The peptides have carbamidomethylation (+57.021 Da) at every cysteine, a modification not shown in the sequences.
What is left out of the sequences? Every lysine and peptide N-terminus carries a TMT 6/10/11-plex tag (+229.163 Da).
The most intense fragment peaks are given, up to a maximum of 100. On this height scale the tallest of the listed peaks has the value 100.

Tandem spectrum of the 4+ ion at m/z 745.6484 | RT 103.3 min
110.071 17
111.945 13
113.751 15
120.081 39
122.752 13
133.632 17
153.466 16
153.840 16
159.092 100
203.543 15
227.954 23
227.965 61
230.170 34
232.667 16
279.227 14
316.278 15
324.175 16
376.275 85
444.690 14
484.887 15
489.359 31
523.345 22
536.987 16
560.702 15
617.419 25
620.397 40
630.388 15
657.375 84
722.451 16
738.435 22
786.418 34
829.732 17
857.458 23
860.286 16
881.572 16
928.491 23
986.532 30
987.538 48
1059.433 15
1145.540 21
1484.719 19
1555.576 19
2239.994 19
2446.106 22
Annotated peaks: {"120.08": "imm(F)", "159.09": "imm(W)", "230.17": "whole tag", "376.28": "y1", "489.36": "y2", "617.42": "y3", "657.38": "b4", "786.42": "b5", "857.46": "b6", "928.49": "b7", "1145.54": "b9"}
Shortlist:
1. QALDEAACGVFTNSEILWQQIK (prob. 90%)
Mods: only the fixed ones
Theoretical neutral mass: 2978.5577 Da
Precursor error: +2.3 ppm
Source protein: Cytosol aminopeptidase (S-Lap2, Q9VSM7)
Neutral mass: 2978.564 Da

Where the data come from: The sample material stems from Drosophila melanogaster. The study asks how the Cul4-DDB1 substrate receptor BRWD3 controls H3K4 methylation in Drosophila. Anti-HA immunoprecipitates from embryos expressing BRWD3-HA and from Oregon-R control embryos (three biological replicates each) were TMT-labelled, pooled and analysed together to find BRWD3 interactors. Sample conditions: material: embryos; time: 18-24 h after egg laying; extract: anti-HA immunoprecipitation; mixed conditions: BRWD3-HA IP and Oregon-R control IP, 3 replicates each. Proteins were cut into peptides with trypsin. Acquired on Orbitrap Fusion with HCD.